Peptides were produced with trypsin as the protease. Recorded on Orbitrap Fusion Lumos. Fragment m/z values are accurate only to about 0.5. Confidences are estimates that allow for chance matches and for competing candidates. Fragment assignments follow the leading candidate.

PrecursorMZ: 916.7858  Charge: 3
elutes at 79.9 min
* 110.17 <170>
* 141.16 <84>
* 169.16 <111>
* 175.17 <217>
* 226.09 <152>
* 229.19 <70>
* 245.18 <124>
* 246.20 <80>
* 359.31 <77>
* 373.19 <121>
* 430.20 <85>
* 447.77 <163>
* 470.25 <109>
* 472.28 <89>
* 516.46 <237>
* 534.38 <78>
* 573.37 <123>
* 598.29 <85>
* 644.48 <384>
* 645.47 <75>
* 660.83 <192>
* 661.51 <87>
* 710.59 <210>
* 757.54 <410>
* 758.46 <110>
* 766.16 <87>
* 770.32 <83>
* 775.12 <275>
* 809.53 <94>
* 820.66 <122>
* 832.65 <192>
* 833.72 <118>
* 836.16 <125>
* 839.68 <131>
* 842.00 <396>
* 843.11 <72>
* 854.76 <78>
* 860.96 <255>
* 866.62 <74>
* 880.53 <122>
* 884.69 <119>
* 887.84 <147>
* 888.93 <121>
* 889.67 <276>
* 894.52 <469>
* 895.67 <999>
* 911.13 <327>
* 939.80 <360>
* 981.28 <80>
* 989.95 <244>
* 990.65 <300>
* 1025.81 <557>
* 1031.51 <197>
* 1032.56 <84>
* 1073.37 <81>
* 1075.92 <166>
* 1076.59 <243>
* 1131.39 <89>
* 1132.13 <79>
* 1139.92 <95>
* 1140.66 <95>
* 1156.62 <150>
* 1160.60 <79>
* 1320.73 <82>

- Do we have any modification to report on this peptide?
  Yes, modified as follows: oxidation on M5 and carbamidomethylation on C15.

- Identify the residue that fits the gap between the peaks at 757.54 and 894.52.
  Gap: 136.98 | Match: histidine (H) | Residue mass: 137.06

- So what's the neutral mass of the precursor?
  A neutral mass of 2747.336 Da follows from (m/z − 1.00728) × 3.

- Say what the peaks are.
  175.17,y(1) +R
246.20,y(2) +A
359.31,y(3) +L
472.28,y(4) +L
573.37,y(5) +T
644.48,y(6) +A
757.54,y(7) +L
894.52,y(8) +H
447.77,y(8)^2
1031.51,y(9) +H
516.46,y(9)^2
1160.60,y(10) +E
1320.73,y(11) +C[Carbamidomethyl]
710.59,y(12)^2 +V
775.12,y(13)^2 +E
832.65,y(14)^2 +D
939.80,y(16)^2 +TL
989.95,y(17)^2 +T
1025.81,y(18)^2 +A
1075.92,y(19)^2 +T
809.53,y(21)^3 +M[Oxidation]Q
842.00,y(22)^3 +P
860.96,y(23)^3 +G
884.69,y(24)^3 +A
169.16,b(2) +PA
226.09,b(3) +G
470.25,b(5) +PM[Oxidation]
598.29,b(6) +Q
770.32,b(8) +TA
229.19,y(2)-NH3
141.16,a(2)
911.13,p-H2O^3
110.17,imm(H)
645.47,y(6) M+1
758.46,y(7) M+1
1032.56,y(9) M+1

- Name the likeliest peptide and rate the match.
  PAGPM[Oxidation]QTATTLDEVC[Carbamidomethyl]EHHLATLLAR
Reliability: 0.95

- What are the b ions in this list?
  b2, b3, b5, b6 and b8.